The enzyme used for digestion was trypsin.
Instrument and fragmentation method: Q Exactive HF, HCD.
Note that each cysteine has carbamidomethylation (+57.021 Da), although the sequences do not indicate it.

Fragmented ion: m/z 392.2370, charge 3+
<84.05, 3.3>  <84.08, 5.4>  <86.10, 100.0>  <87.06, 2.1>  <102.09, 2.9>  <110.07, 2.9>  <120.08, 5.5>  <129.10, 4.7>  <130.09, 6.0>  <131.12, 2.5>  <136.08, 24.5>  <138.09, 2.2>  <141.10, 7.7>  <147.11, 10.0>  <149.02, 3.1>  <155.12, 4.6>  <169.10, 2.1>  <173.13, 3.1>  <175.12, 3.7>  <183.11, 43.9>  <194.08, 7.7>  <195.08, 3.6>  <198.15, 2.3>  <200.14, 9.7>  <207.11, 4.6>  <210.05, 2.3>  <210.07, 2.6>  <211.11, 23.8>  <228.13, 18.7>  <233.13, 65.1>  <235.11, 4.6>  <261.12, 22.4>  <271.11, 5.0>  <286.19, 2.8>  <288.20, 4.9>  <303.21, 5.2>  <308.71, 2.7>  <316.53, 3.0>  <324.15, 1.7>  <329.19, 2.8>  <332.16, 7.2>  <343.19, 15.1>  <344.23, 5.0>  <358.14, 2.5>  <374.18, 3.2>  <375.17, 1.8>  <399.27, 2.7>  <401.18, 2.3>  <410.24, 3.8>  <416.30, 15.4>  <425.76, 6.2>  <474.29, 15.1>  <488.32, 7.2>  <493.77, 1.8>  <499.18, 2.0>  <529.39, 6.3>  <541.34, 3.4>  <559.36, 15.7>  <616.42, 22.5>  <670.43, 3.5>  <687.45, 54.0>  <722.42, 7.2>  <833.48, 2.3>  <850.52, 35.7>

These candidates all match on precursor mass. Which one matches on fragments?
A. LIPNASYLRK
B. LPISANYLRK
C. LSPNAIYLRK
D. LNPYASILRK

Select D (LNPYASILRK).

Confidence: near certain
Peak identities:
  84.08 imm(K-NH3)
  86.10 imm(L/I)
  87.06 imm(N)
  129.10 y1-H2O
  130.09 y1-NH3
  136.08 imm(Y)
  147.11 y1
  200.14 a2
  207.11 internal YA-CO
  211.11 b2-NH3
  228.13 b2
  233.13 internal PY-CO
  235.11 internal YA
  261.12 internal PY
  286.19 y2-NH3
  303.21 y2
  308.71 y5^2
  316.53 y8^3
  332.16 internal PYA
  344.23 y6^2
  375.17 internal NPY
  399.27 y3-NH3
  416.30 y3
  425.76 y7^2
  474.29 y8^2
  529.39 y4
  616.42 y5
  670.43 y6-NH3
  687.45 y6
  833.48 y7-NH3
  850.52 y7